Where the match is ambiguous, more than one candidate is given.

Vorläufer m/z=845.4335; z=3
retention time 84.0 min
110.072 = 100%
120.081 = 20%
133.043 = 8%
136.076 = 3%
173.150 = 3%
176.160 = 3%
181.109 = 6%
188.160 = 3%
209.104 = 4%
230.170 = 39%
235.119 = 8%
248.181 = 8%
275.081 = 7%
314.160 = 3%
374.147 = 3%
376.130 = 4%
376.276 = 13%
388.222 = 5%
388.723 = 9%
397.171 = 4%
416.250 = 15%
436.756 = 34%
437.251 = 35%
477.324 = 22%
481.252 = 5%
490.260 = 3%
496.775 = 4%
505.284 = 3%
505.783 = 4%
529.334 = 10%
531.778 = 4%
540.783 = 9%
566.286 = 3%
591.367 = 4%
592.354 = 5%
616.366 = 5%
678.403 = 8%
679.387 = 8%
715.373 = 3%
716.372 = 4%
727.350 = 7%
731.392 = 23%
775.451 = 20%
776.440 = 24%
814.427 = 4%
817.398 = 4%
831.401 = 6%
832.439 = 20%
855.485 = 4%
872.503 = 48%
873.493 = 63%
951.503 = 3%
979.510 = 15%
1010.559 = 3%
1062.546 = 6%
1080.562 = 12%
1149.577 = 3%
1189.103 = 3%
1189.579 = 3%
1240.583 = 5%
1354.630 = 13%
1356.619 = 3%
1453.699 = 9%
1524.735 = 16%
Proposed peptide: (+229.16)-WLSDTFTC(+57.02)NVAHPPSN(+0.98)TK(+229.16), probability 65%; or (+229.16)-WLSDTFTC(+57.02)NVAHPPSNTK(+229.16) picked at isotope +1, probability 25%
Assignments for the first candidate: imm H at 110.072; y6 at 873.493; intact tag at 230.170; y6++ at 437.251; y5 at 776.440; b4 at 731.392; y2 at 477.324; b5 at 832.439; imm F at 120.081; b11 at 1524.735; b6 at 979.510; b1 at 416.250; y1 at 376.276; b9 at 1354.630; b7 at 1080.562; b2 at 529.334; b10 at 1453.699; y5++ at 388.723; y4 at 679.387; internal HP at 235.119; imm C(cam) at 133.043; internal C(+57.02)N at 275.081; internal AH-CO at 181.109; b12++ at 831.401; b7-H2O at 1062.546; b3 at 616.366; y3 at 592.354; b8 at 1240.583; y6-H2O at 855.485; b5-H2O at 814.427; internal PPSN(+0.98) at 397.171; y7++ at 505.783; internal AH at 209.104; internal TC(+57.02)N at 376.130; y7-H2O++ at 496.775; y7 at 1010.559; internal C(+57.02)NV at 374.147

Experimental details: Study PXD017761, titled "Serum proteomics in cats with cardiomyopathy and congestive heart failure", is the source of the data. Sample organism: Felis catus. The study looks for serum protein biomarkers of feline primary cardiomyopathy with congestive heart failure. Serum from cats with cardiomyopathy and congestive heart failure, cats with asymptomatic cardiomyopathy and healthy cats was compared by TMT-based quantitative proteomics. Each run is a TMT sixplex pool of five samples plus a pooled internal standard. The sample: material: serum. Peptides were produced with trypsin as the protease. Measurements were performed with Q Exactive as the instrument.